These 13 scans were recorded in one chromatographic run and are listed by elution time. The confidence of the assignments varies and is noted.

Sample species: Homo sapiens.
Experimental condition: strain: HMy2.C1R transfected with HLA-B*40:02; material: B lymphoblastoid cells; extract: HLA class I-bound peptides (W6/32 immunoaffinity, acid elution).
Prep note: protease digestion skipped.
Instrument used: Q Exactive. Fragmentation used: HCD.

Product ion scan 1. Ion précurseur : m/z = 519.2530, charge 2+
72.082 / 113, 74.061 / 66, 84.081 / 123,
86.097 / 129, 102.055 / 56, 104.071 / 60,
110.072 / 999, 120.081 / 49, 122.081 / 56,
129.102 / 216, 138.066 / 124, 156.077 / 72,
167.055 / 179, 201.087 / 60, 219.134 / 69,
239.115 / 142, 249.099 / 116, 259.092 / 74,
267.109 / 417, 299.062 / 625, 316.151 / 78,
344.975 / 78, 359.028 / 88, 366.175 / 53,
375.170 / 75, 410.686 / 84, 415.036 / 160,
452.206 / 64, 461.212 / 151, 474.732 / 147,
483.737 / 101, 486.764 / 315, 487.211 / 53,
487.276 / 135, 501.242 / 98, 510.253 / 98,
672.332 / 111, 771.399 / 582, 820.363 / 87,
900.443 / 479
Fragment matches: 316.151 [y(3) +PEA] | 672.332 [y(6) +ERA] | 771.399 [y(7) +V] | 900.443 [y(8) +E] | 267.109 [b(2) +HE] | 366.175 [b(3) +V] | 474.732 [b(8)^2] | 201.087 [y(2)-18] | 249.099 [b(2)-18] | 239.115 [a(2)] | 510.253 [prec-18^2] | 72.082 [V immonium] | 102.055 [E immonium] | 110.072 [H immonium]
Rank 1: HEVERAPEA
Confidence in the match: 99%
Elemental formula: C43H68N14O16
Monoisotopic mass: 1036.4938 Da
Precursor error: -2.2 ppm
Protein match: Death-inducer obliterator 1 (DIDO1, Q9BTC0)
Location: 1408-1416

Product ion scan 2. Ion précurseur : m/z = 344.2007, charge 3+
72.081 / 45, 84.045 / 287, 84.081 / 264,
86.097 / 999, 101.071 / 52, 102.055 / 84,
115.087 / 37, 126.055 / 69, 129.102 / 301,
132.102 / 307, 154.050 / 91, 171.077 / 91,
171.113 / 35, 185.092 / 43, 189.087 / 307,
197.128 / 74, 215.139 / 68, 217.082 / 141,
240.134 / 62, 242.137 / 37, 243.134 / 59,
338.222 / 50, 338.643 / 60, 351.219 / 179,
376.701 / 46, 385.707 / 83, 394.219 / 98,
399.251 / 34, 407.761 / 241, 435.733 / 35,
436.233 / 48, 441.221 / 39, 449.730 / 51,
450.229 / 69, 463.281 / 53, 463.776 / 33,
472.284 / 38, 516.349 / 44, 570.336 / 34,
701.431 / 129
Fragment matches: 132.102 [y(1) +L] | 516.349 [y(4) +KQK] | 701.431 [y(6) +GQ] | 351.219 [y(6)^2] | 407.761 [y(7)^2 +I] | 472.284 [y(8)^2 +E] | 217.082 [b(2) +SE] | 399.251 [y(7)-17^2] | 463.281 [y(8)-18^2] | 189.087 [a(2)] | 171.113 [int(IG)] | 215.139 [int(EI-28)] | 243.134 [int(EI)] | 84.045 [E-18 immonium] | 84.081 [K-17 immonium] | 86.097 [L/I immonium] | 101.071 [Q immonium] | 102.055 [E immonium]
Rank 1: SEIGQKQKL
Confidence in the match: 99%
Elemental formula: C44H79N13O15
Monoisotopic mass: 1029.5819 Da
Precursor error: -1.5 ppm
Protein match: Beta-parvin (PARVB, Q9HBI1)
Location: 141-149

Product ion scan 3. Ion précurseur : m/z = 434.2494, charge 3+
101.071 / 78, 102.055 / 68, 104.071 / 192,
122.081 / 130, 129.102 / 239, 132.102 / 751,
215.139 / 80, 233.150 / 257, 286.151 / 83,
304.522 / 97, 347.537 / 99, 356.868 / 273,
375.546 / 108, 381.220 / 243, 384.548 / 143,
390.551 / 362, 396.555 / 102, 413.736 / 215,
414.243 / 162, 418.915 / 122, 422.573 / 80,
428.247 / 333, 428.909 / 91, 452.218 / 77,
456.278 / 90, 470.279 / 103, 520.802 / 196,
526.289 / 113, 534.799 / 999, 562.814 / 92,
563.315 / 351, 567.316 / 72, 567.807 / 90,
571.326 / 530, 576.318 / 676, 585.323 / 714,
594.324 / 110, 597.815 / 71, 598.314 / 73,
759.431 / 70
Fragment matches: 132.102 [y(1) +L] | 233.150 [y(2) +T] | 759.431 [y(6)] | 286.151 [b(2) +RE] | 414.243 [b(3) +K] | 413.736 [b(6)^2 +QQR] | 470.279 [b(7)^2 +I] | 534.799 [b(8)^2 +E] | 585.323 [b(9)^2 +T] | 215.139 [y(2)-18] | 526.289 [b(8)-17^2] | 576.318 [b(9)-18^2] | 428.247 [prec-18^3] | 101.071 [Q immonium] | 102.055 [E immonium]
Rank 1: REKQQRIETL
Confidence in the match: 99%
Elemental formula: C54H97N19O18
Monoisotopic mass: 1299.7259 Da
Precursor error: +0.4 ppm
Protein match: Centrosomal protein of 85 kDa (CEP85, Q6P2H3)
Location: 470-479

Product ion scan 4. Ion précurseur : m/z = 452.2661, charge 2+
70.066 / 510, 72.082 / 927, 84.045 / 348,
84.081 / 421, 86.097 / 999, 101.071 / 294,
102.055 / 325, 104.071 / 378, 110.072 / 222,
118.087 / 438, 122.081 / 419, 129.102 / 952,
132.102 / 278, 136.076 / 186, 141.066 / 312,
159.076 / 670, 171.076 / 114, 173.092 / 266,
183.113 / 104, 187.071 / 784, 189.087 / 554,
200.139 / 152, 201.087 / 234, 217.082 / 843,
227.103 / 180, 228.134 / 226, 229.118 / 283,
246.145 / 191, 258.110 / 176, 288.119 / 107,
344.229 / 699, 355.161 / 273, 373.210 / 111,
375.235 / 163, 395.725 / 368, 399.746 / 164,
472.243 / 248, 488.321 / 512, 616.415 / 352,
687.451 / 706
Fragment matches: 132.102 [y(1) +L] | 375.235 [y(3) +RS] | 488.321 [y(4) +I] | 616.415 [y(5) +K] | 687.451 [y(6) +A] | 344.229 [y(6)^2] | 217.082 [b(2) +SE] | 288.119 [b(3) +A] | 399.746 [y(7)-18^2] | 189.087 [a(2)] | 84.045 [E-18 immonium] | 84.081 [K-17 immonium] | 86.097 [L/I immonium] | 102.055 [E immonium]
Rank 1: SEAKIRSL
Confidence in the match: 75%
Other contenders: TDAKRSLL, probability 10%; SEAKLRLS, probability 10%

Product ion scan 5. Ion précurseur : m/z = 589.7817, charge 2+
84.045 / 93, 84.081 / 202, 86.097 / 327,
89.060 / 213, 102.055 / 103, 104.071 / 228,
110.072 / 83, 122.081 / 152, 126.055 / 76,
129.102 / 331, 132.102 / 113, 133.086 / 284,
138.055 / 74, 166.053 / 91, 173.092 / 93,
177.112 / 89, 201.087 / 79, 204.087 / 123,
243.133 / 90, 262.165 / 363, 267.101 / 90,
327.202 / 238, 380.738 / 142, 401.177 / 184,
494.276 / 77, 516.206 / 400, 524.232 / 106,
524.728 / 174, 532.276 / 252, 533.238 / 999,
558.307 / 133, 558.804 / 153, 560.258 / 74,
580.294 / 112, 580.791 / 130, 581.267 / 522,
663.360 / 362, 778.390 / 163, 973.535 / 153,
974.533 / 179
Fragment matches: 132.102 [y(1) +L] | 663.360 [y(5)] | 778.390 [y(6) +D] | 401.177 [b(3) +RED] | 516.206 [b(4) +D] | 524.232 [b(8)^2] | 581.267 [prec-17^2] | 84.045 [E-18 immonium] | 86.097 [L/I immonium] | 102.055 [E immonium]
Rank 1: REDDFNNRL
Confidence in the match: 90%
Elemental formula: C48H75N17O18
Monoisotopic mass: 1177.5476 Da
Precursor error: +1.1 ppm
Protein match: Mitochondrial disaggregase (CLPB, Q9H078)
Location: 250-258

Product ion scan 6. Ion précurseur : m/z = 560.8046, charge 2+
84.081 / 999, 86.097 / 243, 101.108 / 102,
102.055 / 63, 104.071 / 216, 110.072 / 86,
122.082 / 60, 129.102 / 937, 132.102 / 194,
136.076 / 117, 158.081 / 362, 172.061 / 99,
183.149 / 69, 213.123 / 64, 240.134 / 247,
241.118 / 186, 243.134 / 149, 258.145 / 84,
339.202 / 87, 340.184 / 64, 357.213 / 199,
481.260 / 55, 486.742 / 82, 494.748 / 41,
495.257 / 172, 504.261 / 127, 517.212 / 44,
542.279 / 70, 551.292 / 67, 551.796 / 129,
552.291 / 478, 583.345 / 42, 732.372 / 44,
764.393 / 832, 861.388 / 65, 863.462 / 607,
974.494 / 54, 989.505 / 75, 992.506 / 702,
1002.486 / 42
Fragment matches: 132.102 [y(1) +L] | 764.393 [y(6)] | 863.462 [y(7) +V] | 992.506 [y(8) +E] | 258.145 [b(2) +KE] | 357.213 [b(3) +V] | 989.505 [b(8)] | 495.257 [b(8)^2] | 243.134 [y(2)-18] | 974.494 [y(8)-18] | 240.134 [b(2)-18] | 241.118 [b(2)-17] | 339.202 [b(3)-18] | 340.184 [b(3)-17] | 486.742 [b(8)-17^2] | 101.108 [a(1)] | 551.796 [prec-18^2] | 552.291 [prec-17^2] | 84.081 [K-17 immonium] | 86.097 [L/I immonium] | 102.055 [E immonium] | 136.076 [Y immonium]
Rank 1: KEVPRSYEL
Confidence in the match: 99%
Elemental formula: C50H81N13O16
Monoisotopic mass: 1119.5924 Da
Precursor error: +2.0 ppm
Protein match: Zinc finger protein Aiolos (IKZF3, Q9UKT9)
Location: 419-427

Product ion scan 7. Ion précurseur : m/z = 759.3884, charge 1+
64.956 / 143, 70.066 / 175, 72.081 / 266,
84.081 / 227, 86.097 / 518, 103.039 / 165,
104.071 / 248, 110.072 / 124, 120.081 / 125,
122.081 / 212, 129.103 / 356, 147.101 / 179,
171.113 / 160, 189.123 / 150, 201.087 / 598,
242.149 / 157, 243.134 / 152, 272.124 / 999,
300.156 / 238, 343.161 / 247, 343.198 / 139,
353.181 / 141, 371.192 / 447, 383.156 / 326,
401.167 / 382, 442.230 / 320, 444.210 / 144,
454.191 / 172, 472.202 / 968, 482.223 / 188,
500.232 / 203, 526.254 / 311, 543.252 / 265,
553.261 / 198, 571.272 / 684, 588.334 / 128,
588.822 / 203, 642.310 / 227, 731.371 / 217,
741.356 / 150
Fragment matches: 189.123 [y(2) +AV] | 201.087 [b(2) +AE] | 272.124 [b(3) +A] | 401.167 [b(4) +E] | 472.202 [b(5) +A] | 571.272 [b(6) +V] | 642.310 [b(7) +A] | 171.113 [y(2)-18] | 383.156 [b(4)-18] | 454.191 [b(5)-18] | 553.261 [b(6)-18] | 444.210 [a(5)] | 242.149 [int(AVA)] | 300.156 [int(EAV)] | 371.192 [int(AEAV)] | 72.081 [V immonium]
Rank 1: AEAEAVAV
Confidence in the match: 65%
Other contenders: IGEAEAAV, probability 25%

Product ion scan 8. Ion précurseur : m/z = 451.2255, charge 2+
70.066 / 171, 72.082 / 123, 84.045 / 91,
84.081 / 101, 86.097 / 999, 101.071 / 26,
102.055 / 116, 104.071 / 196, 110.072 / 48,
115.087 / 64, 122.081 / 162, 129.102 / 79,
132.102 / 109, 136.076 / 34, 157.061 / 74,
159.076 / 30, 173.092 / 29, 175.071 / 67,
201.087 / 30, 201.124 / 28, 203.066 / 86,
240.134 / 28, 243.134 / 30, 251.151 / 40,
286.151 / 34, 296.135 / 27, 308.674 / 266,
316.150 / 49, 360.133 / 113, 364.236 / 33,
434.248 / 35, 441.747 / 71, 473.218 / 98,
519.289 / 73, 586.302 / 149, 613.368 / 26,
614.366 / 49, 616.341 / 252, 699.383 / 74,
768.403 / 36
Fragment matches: 360.133 [y(3) +HGM[Oxidation]] | 473.218 [y(4) +I] | 586.302 [y(5) +L] | 699.383 [y(6) +I] | 203.066 [b(2) +SD] | 316.150 [b(3) +I] | 102.055 [y(1)-64] | 159.076 [y(2)-64] | 296.135 [y(3)-64] | 175.071 [a(2)] | 251.151 [int(IH)] | 364.236 [int(LIH)] | 86.097 [L/I immonium] | 110.072 [H immonium]
Rank 1: SDILIHGM[Oxidation]
Confidence in the match: 99%
Elemental formula: C38H64N10O13S
Monoisotopic mass: 900.4375 Da
Precursor error: -1.2 ppm
Protein match: DIS3-like exonuclease 1 (DIS3L, Q8TF46)
Location: 275-282

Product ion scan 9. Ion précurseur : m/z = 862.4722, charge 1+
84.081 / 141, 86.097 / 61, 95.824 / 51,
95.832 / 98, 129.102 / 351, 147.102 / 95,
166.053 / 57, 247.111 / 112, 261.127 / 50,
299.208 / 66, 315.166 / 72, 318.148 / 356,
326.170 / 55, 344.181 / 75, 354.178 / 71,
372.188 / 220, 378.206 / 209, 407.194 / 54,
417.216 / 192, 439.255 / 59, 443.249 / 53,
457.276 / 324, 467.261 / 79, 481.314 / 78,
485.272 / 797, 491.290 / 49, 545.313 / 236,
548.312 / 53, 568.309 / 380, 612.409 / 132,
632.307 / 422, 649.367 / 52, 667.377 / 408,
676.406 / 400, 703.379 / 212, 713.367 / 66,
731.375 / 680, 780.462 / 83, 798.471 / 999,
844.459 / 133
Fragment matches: 378.206 [y(3) +M[Oxidation]VL] | 491.290 [y(4) +I] | 548.312 [y(5) +G] | 676.406 [y(6) +K] | 315.166 [b(3) +GEK] | 372.188 [b(4) +G] | 485.272 [b(5) +I] | 632.307 [b(6) +M[Oxidation]] | 731.375 [b(7) +V] | 612.409 [y(6)-64] | 354.178 [b(4)-18] | 467.261 [b(5)-18] | 568.309 [b(6)-64] | 667.377 [b(7)-64] | 713.367 [b(7)-18] | 457.276 [a(5)] | 703.379 [a(7)] | 798.471 [prec-64] | 844.459 [prec-18] | 247.111 [int(M[Oxidation]V)] | 261.127 [int(IM[Oxidation])] | 299.208 [int(KGI)] | 318.148 [int(GIM[Oxidation])] | 417.216 [int(GIM[Oxidation]V)] | 84.081 [K-17 immonium] | 86.097 [L/I immonium]
Rank 1: GEKGIM[Oxidation]VL
Confidence in the match: 99%
Elemental formula: C37H67N9O12S
Monoisotopic mass: 861.4630 Da
Precursor error: +2.2 ppm
Protein match: H/ACA ribonucleoprotein complex subunit 2 (NHP2, Q9NX24)
Location: 74-81

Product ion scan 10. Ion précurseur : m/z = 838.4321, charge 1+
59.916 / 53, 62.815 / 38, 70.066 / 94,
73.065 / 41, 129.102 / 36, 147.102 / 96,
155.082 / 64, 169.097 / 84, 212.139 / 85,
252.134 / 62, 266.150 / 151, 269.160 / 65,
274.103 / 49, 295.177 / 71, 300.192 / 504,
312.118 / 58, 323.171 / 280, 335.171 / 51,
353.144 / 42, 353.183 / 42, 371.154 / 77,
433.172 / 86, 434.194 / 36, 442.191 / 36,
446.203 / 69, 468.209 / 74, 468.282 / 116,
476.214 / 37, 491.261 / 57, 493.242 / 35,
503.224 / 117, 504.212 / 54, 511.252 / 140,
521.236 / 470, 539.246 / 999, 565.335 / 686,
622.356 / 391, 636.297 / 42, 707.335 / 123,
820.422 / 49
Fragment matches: 300.192 [y(3) +PAL] | 468.282 [y(5) +PA] | 565.335 [y(6) +P] | 622.356 [y(7) +G] | 274.103 [b(3) +SEG] | 371.154 [b(4) +P] | 468.209 [b(5) +P] | 539.246 [b(6) +A] | 636.297 [b(7) +P] | 707.335 [b(8) +A] | 353.144 [b(4)-18] | 521.236 [b(6)-18] | 511.252 [a(6)] | 820.422 [prec-18] | 155.082 [int(GP)] | 169.097 [int(PA)] | 252.134 [int(GPP)] | 266.150 [int(PPA)] | 323.171 [int(GPPA)] | 70.066 [P immonium]
Rank 1: SEGPPAPAL
Confidence in the match: 99%
Elemental formula: C37H59N9O13
Monoisotopic mass: 837.4232 Da
Precursor error: +1.9 ppm
Protein match: Unconventional myosin-IXb (MYO9B, Q13459)
Location: 2018-2026

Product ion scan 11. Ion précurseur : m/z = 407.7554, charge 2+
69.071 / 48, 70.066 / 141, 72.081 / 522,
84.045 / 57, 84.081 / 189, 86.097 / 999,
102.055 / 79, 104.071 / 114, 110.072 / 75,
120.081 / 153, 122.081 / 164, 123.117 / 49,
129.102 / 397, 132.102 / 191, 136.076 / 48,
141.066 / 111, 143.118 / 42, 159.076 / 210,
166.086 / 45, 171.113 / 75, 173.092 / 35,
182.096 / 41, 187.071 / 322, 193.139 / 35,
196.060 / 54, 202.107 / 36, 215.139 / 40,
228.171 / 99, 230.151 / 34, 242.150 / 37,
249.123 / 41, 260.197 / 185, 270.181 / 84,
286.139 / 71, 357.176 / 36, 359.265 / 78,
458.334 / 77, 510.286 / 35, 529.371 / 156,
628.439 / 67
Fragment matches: 132.102 [y(1) +L] | 260.197 [y(2) +K] | 359.265 [y(3) +V] | 458.334 [y(4) +V] | 529.371 [y(5) +A] | 628.439 [y(6) +V] | 187.071 [b(2) +GE] | 286.139 [b(3) +V] | 357.176 [b(4) +A] | 159.076 [a(2)] | 143.118 [int(VA-28)] | 171.113 [int(VA)] | 228.171 [int(VK)] | 270.181 [int(VAV)] | 72.081 [V immonium] | 84.045 [E-18 immonium] | 84.081 [K-17 immonium] | 86.097 [L/I immonium] | 102.055 [E immonium]
Rank 1: GEVAVVKL
Confidence in the match: 99%
Elemental formula: C37H67N9O11
Monoisotopic mass: 813.4960 Da
Precursor error: +0.3 ppm
Protein match: Serine/threonine-protein kinase MRCK alpha (CDC42BPA, Q5VT25)
Location: 89-96

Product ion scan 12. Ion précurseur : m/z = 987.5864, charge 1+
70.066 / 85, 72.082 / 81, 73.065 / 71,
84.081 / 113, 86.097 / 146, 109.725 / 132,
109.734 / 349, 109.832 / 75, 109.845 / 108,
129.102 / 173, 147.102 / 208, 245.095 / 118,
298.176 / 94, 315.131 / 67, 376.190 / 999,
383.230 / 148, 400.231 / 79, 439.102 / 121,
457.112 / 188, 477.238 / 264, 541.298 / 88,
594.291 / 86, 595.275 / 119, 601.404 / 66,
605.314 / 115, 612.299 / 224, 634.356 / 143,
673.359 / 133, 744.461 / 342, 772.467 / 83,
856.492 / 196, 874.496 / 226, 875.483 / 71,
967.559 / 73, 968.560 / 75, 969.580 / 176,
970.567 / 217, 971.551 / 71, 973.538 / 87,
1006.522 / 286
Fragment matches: 744.461 [y(6)] | 400.231 [b(3) +KDR] | 856.492 [b(7)] | 969.580 [prec-18] | 970.567 [prec-17] | 84.081 [K-17 immonium] | 86.097 [L/I immonium]
Rank 1: KDRLTIEL
Confidence in the match: 90%
Elemental formula: C43H78N12O14
Monoisotopic mass: 986.5760 Da
Precursor error: +3.1 ppm
Protein match: Transcription initiation factor TFIID subunit 7 (TAF7, Q15545)
Location: 40-47

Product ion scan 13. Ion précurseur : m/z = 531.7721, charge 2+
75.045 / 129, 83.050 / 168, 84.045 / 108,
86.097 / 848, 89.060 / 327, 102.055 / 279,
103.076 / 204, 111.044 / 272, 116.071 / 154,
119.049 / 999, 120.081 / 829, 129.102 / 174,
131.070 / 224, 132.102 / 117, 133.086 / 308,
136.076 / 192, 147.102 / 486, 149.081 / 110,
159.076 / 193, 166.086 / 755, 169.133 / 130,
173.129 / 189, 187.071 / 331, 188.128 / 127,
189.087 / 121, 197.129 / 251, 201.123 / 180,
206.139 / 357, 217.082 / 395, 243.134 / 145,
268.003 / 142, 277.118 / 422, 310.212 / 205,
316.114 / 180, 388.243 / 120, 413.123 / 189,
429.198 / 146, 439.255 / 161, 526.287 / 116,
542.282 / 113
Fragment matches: 166.086 [y(1) +F] | 217.082 [b(2) +SE] | 526.287 [b(5) +IPV] | 277.118 [y(2)-18] | 189.087 [a(2)] | 310.212 [int(IPV)] | 439.255 [int(EIPV)] | 84.045 [E-18 immonium] | 86.097 [L/I immonium] | 102.055 [E immonium] | 120.081 [F immonium]
Rank 1: SEIPVLEEF
Confidence in the match: 90%
Elemental formula: C49H75N9O17
Monoisotopic mass: 1061.5281 Da
Precursor error: +1.5 ppm
Protein match: DNA polymerase epsilon catalytic subunit A (POLE, Q07864)
Location: 1598-1606